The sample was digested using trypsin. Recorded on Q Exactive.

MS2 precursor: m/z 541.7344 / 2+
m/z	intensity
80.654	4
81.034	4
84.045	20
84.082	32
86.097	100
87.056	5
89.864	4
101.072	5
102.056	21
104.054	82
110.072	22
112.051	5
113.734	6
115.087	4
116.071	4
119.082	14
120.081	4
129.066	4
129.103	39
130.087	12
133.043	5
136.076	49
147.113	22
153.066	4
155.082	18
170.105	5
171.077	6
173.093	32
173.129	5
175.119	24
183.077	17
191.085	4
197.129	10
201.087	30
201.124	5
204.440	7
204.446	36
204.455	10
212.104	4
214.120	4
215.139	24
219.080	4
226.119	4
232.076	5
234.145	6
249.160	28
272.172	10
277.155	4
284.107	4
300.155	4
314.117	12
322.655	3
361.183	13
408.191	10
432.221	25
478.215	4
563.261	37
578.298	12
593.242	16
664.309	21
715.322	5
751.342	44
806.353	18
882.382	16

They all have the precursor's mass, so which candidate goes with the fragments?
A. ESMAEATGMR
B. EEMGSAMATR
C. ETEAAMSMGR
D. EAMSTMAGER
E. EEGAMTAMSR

D, which is EAMSTMAGER. Matched b and y ions by option: 2 for A, 1 for B, 1 for C, 8 for D and 1 for E.

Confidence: confident
Explained peaks:
  84.045 imm(E-H2O)
  102.056 a1
  104.054 imm(M)
  173.093 a2
  175.119 y1
  183.077 b2-H2O
  201.087 b2
  314.117 b3-H2O
  361.183 y3
  432.221 y4
  563.261 y5
  664.309 y6
  751.342 y7
  882.382 y8